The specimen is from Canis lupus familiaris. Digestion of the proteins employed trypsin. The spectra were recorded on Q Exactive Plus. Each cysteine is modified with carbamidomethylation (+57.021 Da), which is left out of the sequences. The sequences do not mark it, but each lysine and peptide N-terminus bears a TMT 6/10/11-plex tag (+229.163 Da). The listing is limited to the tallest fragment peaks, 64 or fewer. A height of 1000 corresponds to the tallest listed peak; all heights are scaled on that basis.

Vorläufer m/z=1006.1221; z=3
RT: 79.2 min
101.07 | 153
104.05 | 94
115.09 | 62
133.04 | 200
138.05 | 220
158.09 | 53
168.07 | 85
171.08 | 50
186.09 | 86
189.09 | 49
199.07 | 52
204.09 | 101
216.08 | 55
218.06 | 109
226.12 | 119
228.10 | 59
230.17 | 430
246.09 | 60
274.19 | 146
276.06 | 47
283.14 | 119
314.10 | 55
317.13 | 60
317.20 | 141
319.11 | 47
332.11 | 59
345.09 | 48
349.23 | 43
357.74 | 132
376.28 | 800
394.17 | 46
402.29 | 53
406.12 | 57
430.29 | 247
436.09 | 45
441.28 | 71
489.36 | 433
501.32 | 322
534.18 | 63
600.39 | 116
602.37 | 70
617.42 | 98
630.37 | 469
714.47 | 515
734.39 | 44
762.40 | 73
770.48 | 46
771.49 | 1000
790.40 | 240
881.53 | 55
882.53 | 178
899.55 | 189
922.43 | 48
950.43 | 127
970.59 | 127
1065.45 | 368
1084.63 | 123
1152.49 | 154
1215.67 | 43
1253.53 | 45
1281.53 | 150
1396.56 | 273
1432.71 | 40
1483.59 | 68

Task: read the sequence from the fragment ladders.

Precursor m/z 1006.1221 at 3+ works out to 3015.344 Da neutral mass.

From a start of water plus a proton (19.018), the y ions read from the C-terminal end:
y1 376.28: +357.26 = K(+229.16)
y2 489.36: +113.08 = L/I
y3 617.42: +128.06 = Q
y4 714.47: +97.05 = P
y5 771.49: +57.02 = G
y6 899.55: +128.06 = Q
y7 970.59: +71.04 = A
y8 1084.63: +114.04 = N
y9 1215.67: +131.04 = M
y11 1432.71: +217.04 = a gap that could be C(+57.02) + G
From the last y ion to the intact peptide (MH+): 1583.64 = residues left unassigned

b series from the N-terminal end, starting value H+ (1.007):
b1 317.20: +316.19 = S with the terminal +229.16
b2 430.29: +113.09 = L/I
b3 501.32: +71.03 = A
b4 630.37: +129.05 = E
b5 790.40: +160.03 = C(+57.02)
b6 950.43: +160.03 = C(+57.02)
b7 1065.45: +115.02 = D
b8 1152.49: +87.04 = S
b9 1281.53: +129.04 = E
b10 1396.56: +115.03 = D
b11 1483.59: +87.03 = S

From b 1483.59, y 1432.71 and the neutral mass: 101.06 = T

Result: SLAECCDSEDST(217.04 Da)MNAQGPQLK, incomplete where a mass is shown. Mass does not tell L from I, so L stands for either.

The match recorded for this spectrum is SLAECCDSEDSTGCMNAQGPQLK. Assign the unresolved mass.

217.04: GC[Carbamidomethyl], 217.052 by calculation
Calculated mass 3015.345 Da; observed 3015.344 Da.

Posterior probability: 99%
Peaks accounted for: 771.49 (y5), 376.28 (y1), 714.47 (y4), 630.37 (b4), 489.36 (y2), 230.17 (whole tag), 1065.45 (b7), 501.32 (b3), 1396.56 (b10), 430.29 (b2), 790.40 (b5), 133.04 (Imm-C(cam)), 899.55 (y6), 882.53 (y6-NH3), 1152.49 (b8), 101.07 (Imm-Q), 1281.53 (b9), 317.20 (b1), 357.74 (y4^2), 970.59 (y7), 950.43 (b6), 1084.63 (y8), 226.12 (int(PQ)), 283.14 (int(QGP)), 600.39 (y3-NH3), 218.06 (int(GC)), 617.42 (y3), 104.05 (Imm-M), 186.09 (int(NA)), 762.40 (a5), 602.37 (a4), 1483.59 (b11), 246.09 (int(MN)), 317.13 (int(MNA)), 332.11 (int(DSE)), 406.12 (int(CMN)), 314.10 (int(DSE-H2O)), 402.29 (a2), 158.09 (int(NA-CO)), 171.08 (int(ST-H2O)), 189.09 (int(ST)), 922.43 (a6), 319.11 (int(TGC)), 276.06 (int(CD)), 436.09 (int(CCD)), 1253.53 (a9), 1215.67 (y9), 349.23 (y4-NH3^2), 1432.71 (y11)